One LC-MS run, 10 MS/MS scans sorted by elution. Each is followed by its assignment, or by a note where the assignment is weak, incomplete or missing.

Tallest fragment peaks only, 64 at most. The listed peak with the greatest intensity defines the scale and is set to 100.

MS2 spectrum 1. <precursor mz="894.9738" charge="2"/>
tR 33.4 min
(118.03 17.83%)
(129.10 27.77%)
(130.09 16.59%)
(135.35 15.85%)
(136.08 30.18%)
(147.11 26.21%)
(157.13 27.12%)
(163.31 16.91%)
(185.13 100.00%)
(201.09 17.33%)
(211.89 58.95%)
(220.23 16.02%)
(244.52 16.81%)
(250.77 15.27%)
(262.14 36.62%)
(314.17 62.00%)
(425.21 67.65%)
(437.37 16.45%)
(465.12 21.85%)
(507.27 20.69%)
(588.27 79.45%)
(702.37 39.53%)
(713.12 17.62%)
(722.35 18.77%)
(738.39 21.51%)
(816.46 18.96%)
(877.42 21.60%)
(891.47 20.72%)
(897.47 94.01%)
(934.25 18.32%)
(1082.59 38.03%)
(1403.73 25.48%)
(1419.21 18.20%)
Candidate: LAEAPSHGKPVIYYDK as its M+1 isotope
Match probability: 99%
Peak labels: 129.10 -> y1-H2O, 130.09 -> y1-NH3, 136.08 -> Y immonium, 147.11 -> y1, 157.13 -> a2, 185.13 -> b2, 201.09 -> int AE, 262.14 -> y2, 314.17 -> b3, 425.21 -> y3, 507.27 -> int PSHGK, 588.27 -> y4, 702.37 -> y12++, 891.47 -> b9, 897.47 -> y7, 1082.59 -> y9, 1403.73 -> y12

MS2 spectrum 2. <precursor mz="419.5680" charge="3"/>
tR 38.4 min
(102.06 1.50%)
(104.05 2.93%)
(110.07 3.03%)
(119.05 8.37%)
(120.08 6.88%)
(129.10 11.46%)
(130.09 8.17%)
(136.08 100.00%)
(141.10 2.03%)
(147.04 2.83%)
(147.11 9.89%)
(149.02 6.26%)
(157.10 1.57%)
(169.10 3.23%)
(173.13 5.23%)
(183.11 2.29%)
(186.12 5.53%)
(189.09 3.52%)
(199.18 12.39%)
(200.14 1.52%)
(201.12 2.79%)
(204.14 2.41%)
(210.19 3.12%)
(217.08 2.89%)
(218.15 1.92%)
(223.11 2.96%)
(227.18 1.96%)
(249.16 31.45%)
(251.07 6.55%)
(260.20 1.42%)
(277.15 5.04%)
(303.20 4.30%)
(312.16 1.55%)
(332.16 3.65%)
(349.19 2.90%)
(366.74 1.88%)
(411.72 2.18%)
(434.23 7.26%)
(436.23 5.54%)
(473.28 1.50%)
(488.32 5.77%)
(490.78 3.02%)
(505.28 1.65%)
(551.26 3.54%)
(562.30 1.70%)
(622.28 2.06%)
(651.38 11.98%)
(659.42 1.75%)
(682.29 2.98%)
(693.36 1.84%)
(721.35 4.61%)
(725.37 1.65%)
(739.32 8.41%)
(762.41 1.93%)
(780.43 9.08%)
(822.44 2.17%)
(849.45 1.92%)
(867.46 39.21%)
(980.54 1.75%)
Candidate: YLISEYK(cam)GVK
Match probability: 75%
Peak labels: 102.06 -> E immonium, 129.10 -> y1-H2O, 130.09 -> y1-NH3, 136.08 -> Y immonium, 147.11 -> y1, 157.10 -> int GV, 173.13 -> int IS-CO, 183.11 -> int IS-H2O, 189.09 -> int SE-CO, 199.18 -> int LI-CO, 201.12 -> int IS, 217.08 -> int SE, 227.18 -> int LI, 249.16 -> a2, 277.15 -> b2, 303.20 -> y3, 349.19 -> int YK(cam), 434.23 -> y7++, 488.32 -> y4, 490.78 -> y8++, 505.28 -> int YK(cam)GV, 651.38 -> y5, 762.41 -> y6-H2O, 780.43 -> y6, 849.45 -> y7-H2O, 867.46 -> y7, 980.54 -> y8

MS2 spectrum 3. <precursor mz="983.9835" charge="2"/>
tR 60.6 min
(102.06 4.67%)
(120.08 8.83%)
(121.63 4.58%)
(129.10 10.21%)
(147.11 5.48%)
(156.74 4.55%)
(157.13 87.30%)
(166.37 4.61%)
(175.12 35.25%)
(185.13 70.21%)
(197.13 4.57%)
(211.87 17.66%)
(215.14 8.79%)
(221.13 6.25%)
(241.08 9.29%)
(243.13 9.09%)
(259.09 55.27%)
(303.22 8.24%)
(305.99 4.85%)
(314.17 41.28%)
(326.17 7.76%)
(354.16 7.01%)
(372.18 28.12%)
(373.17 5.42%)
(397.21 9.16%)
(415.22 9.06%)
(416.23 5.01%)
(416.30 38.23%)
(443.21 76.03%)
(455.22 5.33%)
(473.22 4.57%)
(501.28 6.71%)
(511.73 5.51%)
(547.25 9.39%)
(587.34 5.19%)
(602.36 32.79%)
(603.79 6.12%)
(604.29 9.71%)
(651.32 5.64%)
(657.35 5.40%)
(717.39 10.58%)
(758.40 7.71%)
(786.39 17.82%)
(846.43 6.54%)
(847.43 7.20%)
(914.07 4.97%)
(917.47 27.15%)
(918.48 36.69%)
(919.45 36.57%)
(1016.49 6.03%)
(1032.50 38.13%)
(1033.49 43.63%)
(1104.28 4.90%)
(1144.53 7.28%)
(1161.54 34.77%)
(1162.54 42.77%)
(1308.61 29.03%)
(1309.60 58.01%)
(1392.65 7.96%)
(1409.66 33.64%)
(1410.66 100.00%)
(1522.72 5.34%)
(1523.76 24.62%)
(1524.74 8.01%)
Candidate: AIEEITFEDAEDADIKR as its M+2 isotope
Match probability: 99%
Peak labels: 102.06 -> E immonium, 120.08 -> F immonium, 157.13 -> a2, 175.12 -> y1, 185.13 -> b2, 197.13 -> int IT-H2O, 215.14 -> int IT, 241.08 -> int EE-H2O, 243.13 -> int IE, 259.09 -> int EE, 303.22 -> y2, 314.17 -> b3, 354.16 -> int IEE-H2O, 372.18 -> int IEE, 415.22 -> a4, 416.30 -> y3, 443.21 -> b4, 473.22 -> int EEIT, 602.36 -> y5, 657.35 -> b6, 717.39 -> y6, 846.43 -> y7, 847.43 -> y7 iso1, 917.47 -> y8, 918.48 -> y8 iso1, 1032.50 -> y9, 1033.49 -> y9 iso1, 1161.54 -> y10, 1162.54 -> y10 iso1, 1308.61 -> y11, 1309.60 -> y11 iso1, 1409.66 -> y12, 1410.66 -> y12 iso1

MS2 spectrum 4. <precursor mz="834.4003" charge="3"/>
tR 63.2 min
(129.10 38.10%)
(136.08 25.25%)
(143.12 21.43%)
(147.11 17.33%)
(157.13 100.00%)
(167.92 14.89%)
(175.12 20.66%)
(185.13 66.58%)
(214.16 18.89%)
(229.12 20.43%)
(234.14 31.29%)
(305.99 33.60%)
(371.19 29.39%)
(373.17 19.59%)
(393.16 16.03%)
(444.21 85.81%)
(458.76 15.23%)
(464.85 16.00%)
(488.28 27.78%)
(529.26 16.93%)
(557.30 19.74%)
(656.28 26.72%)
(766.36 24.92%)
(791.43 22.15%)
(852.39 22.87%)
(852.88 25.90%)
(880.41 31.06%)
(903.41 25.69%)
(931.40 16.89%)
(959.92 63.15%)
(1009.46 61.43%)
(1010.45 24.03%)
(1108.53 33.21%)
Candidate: ALLDAVNTGDYSSK(cam)EYNDALER
Match probability: 30%
Peak labels: 136.08 -> Y immonium, 157.13 -> a2, 175.12 -> y1, 185.13 -> b2, 229.12 -> int LD, 488.28 -> y4, 766.36 -> y12++, 852.39 -> y14++, 880.41 -> y7, 959.92 -> y16++, 1009.46 -> y8

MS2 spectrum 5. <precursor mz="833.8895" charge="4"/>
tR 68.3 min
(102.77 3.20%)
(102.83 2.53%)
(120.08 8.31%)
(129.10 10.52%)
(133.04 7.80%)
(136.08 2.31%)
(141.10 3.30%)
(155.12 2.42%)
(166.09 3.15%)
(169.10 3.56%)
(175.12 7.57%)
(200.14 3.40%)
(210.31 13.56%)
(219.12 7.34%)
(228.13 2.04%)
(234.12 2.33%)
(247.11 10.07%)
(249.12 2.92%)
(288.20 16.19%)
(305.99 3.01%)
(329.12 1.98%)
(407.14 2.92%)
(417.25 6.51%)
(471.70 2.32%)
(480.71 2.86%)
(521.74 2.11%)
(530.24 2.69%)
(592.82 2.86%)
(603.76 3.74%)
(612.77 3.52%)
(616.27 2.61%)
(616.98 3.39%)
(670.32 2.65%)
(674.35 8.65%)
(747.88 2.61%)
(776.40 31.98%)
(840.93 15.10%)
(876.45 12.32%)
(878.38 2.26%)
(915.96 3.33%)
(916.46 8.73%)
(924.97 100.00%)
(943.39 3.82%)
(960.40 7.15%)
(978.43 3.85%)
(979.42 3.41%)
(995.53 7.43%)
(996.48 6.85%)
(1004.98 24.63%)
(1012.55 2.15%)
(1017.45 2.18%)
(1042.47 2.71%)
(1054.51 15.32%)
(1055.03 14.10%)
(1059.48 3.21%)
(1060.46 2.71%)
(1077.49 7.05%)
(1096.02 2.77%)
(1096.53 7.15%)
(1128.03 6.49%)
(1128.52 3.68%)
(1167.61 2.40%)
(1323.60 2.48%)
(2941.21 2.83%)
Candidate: EFNKDNETVM(ox)VC(cam)PAEGFYATPGLGRDEIR as its M+1 isotope
Match probability: 99%
Peak labels: 120.08 -> F immonium, 133.04 -> C(cam) immonium, 136.08 -> Y immonium, 141.10 -> int PA-CO, 169.10 -> int PA, 175.12 -> y1, 219.12 -> int VM(ox)-CO, 228.13 -> int GLG, 247.11 -> int VM(ox), 249.12 -> a2, 288.20 -> y2, 407.14 -> int M(ox)VC(cam), 417.25 -> y3, 480.71 -> b8-H2O++, 530.24 -> b9-H2O++, 592.82 -> y11++, 603.76 -> b10-H2O++, 612.77 -> b10++, 616.27 -> b5-H2O, 616.98 -> y17+++, 670.32 -> y18+++, 674.35 -> y12++, 747.88 -> y13++, 776.40 -> y14++, 840.93 -> y15++, 876.45 -> y16++, 915.96 -> y17-H2O++, 916.46 -> y17-NH3++, 924.97 -> y17++, 960.40 -> b8-H2O, 978.43 -> b8, 995.53 -> y9-NH3, 996.48 -> y18-NH3++, 1004.98 -> y18++, 1012.55 -> y9, 1054.51 -> y19++, 1059.48 -> b9-H2O, 1060.46 -> b9-NH3, 1077.49 -> b9, 1128.03 -> y20++, 1167.61 -> y11-NH3, 1323.60 -> b11

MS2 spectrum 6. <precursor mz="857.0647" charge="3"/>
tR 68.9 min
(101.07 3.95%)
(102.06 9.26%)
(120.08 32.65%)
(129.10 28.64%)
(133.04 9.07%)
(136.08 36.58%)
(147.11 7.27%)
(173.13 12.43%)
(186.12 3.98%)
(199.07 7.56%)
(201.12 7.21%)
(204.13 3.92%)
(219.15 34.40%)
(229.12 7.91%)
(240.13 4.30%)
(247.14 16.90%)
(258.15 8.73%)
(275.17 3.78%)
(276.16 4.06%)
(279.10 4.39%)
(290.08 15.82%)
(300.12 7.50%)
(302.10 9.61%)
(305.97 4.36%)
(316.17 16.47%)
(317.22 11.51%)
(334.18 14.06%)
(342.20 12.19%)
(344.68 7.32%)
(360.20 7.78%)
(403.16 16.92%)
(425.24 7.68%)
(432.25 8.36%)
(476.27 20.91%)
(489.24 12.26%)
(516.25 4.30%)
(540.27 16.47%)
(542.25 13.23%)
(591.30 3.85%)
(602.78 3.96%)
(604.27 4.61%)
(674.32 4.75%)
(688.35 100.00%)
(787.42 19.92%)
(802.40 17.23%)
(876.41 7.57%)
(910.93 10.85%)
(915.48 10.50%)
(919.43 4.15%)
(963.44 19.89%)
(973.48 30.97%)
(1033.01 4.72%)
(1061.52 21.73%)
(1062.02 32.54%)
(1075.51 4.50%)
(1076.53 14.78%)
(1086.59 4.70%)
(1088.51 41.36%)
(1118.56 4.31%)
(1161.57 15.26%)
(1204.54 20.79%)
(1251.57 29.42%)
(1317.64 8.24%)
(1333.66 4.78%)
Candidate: IKDTSEQLC(cam)ELYDGEVPDSLEK as its M+1 isotope
Match probability: 90%
Peak labels: 101.07 -> Q immonium, 102.06 -> E immonium, 129.10 -> y1-H2O, 133.04 -> C(cam) immonium, 136.08 -> Y immonium, 147.11 -> y1, 173.13 -> int SL-CO, 201.12 -> int SL, 229.12 -> int EV, 258.15 -> y2-H2O, 276.16 -> y2, 279.10 -> int YD, 290.08 -> int C(cam)E, 300.12 -> int PDS, 302.10 -> int DGE, 344.68 -> y6++, 403.16 -> int LC(cam)E, 476.27 -> y4, 516.25 -> int LC(cam)EL, 542.25 -> int PDSLE, 591.30 -> y5, 602.78 -> b10++, 674.32 -> b6, 688.35 -> y6, 787.42 -> y7, 802.40 -> b7, 915.48 -> b8, 973.48 -> y9, 1075.51 -> b9, 1088.51 -> y10, 1204.54 -> b10, 1251.57 -> y11, 1317.64 -> b11

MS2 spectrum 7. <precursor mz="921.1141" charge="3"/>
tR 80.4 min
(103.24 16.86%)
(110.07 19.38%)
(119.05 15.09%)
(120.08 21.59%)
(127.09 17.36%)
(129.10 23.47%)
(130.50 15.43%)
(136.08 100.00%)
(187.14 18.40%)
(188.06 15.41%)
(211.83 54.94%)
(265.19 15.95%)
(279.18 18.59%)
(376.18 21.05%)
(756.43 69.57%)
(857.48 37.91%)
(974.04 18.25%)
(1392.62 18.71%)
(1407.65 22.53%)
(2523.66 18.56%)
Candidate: STAEAYRADAELEYGYLTPAVINDK as its M+1 isotope
Match probability: 60%
Peak labels: 129.10 -> y1-H2O, 136.08 -> Y immonium, 376.18 -> y3, 756.43 -> y7, 857.48 -> y8, 1407.65 -> b13

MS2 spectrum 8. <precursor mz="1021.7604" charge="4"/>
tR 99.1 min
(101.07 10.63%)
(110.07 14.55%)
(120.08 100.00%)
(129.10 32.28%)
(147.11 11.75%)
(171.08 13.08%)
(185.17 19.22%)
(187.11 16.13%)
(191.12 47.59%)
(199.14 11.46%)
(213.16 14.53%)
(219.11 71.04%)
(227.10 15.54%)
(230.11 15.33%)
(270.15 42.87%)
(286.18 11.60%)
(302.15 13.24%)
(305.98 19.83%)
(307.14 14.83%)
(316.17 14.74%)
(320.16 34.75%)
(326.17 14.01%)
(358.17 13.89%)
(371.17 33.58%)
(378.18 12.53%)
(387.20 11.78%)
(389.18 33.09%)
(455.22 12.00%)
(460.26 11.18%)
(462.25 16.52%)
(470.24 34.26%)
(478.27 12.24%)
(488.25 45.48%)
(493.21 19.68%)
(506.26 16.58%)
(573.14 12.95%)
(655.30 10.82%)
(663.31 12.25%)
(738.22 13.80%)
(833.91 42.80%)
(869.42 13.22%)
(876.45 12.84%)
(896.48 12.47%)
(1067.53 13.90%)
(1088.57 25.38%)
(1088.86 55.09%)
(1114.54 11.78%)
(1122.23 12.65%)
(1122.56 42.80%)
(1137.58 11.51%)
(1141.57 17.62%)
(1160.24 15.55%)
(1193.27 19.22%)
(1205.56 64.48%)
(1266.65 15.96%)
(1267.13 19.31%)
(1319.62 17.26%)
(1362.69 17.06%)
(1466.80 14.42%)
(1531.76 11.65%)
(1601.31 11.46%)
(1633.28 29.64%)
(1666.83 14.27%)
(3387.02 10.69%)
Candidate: FATSVVITPEVEEALKEC(cam)IDLAPLHNPANIM(ox)GIDAC(cam)K as its M+2 isotope
Match probability: 90%
Peak labels: 110.07 -> H immonium, 120.08 -> F immonium, 129.10 -> y1-H2O, 147.11 -> y1, 185.17 -> int VI-CO, 187.11 -> int SV, 191.12 -> a2, 199.14 -> int VV, 213.16 -> int VI, 219.11 -> b2, 227.10 -> int PE, 286.18 -> int SVV, 302.15 -> b3-H2O, 307.14 -> y2, 320.16 -> b3, 326.17 -> int PEV, 378.18 -> y3, 389.18 -> b4-H2O, 455.22 -> int PEVE, 462.25 -> int PLHN, 488.25 -> b5-H2O, 493.21 -> y4, 506.26 -> b5, 655.30 -> int PEVEEA, 663.31 -> y6, 833.91 -> y15++, 869.42 -> y16++, 1122.23 -> y30+++, 1122.56 -> y30+++ iso1, 1141.57 -> y11-CH4SO, 1205.56 -> y11, 1319.62 -> y12, 1666.83 -> y15

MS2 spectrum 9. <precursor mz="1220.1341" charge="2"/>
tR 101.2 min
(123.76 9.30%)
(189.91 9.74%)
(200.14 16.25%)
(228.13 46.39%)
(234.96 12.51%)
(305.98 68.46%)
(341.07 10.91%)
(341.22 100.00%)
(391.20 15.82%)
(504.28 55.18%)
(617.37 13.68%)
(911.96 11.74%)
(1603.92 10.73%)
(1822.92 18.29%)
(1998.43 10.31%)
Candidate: NLIYIPSSSN(deam)GILYVLDLSNDK
Match probability: 50%
Alternatives: NLIYIPSSSNGILYVLDLSN(deam)DK [10%]
Peak labels for the leading candidate: 200.14 -> a2, 228.13 -> b2, 341.22 -> b3, 504.28 -> b4, 617.37 -> b5, 911.96 -> y17++, 1822.92 -> y17

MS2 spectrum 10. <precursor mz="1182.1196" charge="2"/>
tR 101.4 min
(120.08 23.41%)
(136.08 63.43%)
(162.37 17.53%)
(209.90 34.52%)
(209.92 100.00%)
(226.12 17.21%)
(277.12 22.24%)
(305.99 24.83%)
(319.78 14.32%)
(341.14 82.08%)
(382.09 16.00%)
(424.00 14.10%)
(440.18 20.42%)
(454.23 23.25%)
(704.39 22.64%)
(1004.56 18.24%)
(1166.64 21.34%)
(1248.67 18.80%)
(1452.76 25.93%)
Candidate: EFYIASGTDLVYSLVGSTIAQK as its M+1 isotope
Match probability: 60%
Peak labels: 120.08 -> F immonium, 136.08 -> Y immonium, 277.12 -> b2, 440.18 -> b3, 704.39 -> y7, 1166.64 -> y11, 1248.67 -> y12-NH3

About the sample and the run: Biological source: Clostridioides difficile 630. Sample conditions: strain: 630; material: spores; extract: total spore proteins, urea 8 M. Protease: trypsin. Instrument and fragmentation method: Q Exactive HF, HCD.